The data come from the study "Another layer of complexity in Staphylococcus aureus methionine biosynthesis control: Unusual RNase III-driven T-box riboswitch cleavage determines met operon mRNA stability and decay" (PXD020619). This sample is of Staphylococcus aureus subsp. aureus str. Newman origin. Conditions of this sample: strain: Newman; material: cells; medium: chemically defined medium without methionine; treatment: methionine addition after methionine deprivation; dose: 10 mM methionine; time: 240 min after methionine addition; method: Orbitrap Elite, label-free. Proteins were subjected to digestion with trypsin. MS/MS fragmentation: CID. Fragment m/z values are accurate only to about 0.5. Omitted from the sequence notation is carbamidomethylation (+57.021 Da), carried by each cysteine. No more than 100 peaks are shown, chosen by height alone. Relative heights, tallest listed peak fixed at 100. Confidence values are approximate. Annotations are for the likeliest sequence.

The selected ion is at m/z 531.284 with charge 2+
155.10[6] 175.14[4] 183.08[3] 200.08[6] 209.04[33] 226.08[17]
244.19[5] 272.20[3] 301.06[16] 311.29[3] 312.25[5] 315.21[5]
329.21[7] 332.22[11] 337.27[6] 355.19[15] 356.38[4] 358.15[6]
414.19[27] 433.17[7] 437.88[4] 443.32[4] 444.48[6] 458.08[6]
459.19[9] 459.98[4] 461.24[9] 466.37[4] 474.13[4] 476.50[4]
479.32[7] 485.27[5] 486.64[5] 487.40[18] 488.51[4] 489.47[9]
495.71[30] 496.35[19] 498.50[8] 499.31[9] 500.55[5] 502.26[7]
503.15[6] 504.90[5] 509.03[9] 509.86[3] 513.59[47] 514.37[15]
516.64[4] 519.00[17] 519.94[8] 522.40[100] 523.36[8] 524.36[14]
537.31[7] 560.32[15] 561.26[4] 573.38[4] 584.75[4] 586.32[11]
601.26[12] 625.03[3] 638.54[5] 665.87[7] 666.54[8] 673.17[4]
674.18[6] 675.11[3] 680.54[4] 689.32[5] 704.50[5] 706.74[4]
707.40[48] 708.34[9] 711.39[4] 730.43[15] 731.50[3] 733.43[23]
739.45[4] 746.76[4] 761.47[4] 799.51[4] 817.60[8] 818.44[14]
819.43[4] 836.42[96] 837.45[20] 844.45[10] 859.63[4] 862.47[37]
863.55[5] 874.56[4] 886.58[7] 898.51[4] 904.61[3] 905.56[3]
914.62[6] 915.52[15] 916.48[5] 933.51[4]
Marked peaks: 332.22 = y3+; 461.24 = y4+; 560.32 = y5+; 707.40 = y6+; 836.42 = y7+; 226.08 = b2+; 355.19 = b3+; 502.26 = b4+; 601.26 = b5+; 730.43 = b6+; 844.45 = b7+; 915.52 = b8+; 315.21 = y3-NH3+; 443.32 = y4-H2O+; 818.44 = y7-H2O+; 337.27 = b3-H2O+; 485.27 = b4-NH3+; 898.51 = b8-NH3+; 522.40 = prec-H2O++; 356.38 = b3+ 13C; 561.26 = y5+ 13C; 708.34 = y6+ 13C; 731.50 = b6+ 13C; 837.45 = y7+ 13C; 916.48 = b8+ 13C
Interpretation: (+26.02)-AKEFVENAK
P(correct): 0.30
Also possible: none of these 0.70
Neutral mass: 1060.553 Da